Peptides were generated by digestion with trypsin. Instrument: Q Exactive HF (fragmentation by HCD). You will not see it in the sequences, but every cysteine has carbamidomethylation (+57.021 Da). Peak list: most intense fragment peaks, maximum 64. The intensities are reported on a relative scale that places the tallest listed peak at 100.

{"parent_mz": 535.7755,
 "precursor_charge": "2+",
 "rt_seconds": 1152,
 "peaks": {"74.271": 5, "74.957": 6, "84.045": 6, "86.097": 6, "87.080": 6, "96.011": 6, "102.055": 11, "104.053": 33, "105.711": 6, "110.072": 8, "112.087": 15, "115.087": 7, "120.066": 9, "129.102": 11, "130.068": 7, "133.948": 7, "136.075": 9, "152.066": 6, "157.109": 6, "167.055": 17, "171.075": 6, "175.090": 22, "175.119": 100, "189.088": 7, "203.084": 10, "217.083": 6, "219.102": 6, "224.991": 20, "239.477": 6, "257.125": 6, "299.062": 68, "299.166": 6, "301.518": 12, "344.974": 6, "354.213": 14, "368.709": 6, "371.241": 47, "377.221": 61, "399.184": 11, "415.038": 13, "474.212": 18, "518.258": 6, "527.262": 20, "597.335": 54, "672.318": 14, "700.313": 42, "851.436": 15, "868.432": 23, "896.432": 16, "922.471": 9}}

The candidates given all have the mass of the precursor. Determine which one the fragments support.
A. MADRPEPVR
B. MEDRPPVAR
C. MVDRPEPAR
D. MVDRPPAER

Which one? A, MADRPEPVR. Ion types: b and y; matched: 10 for A, 2 for B, 2 for C and 2 for D.

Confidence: 99%
Assignments:
175.119,y1 +R
371.241,y3 +PV
597.335,y5 +PE
299.166,y5++
377.221,y6++ +R
203.084,b2 +MA
474.212,b4 +DR
700.313,b6 +PE
399.184,b7++ +P
896.432,b8 +V
157.109,y1-H2O
354.213,y3-NH3
368.709,y6-NH3++
851.436,y7-NH3
922.471,y8-NH3
175.090,a2
672.318,a6
868.432,a8
527.262,parent-NH3++
84.045,immonium E-H2O
102.055,immonium E
104.053,immonium M
112.087,immonium R-NH3